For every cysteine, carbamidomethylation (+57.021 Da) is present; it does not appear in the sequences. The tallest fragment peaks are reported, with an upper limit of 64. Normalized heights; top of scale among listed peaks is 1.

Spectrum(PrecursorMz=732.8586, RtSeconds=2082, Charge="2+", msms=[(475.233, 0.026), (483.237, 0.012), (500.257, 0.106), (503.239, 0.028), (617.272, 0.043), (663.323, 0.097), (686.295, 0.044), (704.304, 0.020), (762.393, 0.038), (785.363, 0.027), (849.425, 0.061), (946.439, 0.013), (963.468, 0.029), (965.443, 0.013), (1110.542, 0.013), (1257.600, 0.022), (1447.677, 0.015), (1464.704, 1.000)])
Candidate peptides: unassigned
Observed mass: 1463.703 Da

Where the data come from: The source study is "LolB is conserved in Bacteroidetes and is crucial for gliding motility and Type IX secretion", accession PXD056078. Sampled organism(s): Flavobacterium johnsoniae. The digestion used trypsin. Recorded on timsTOF Pro.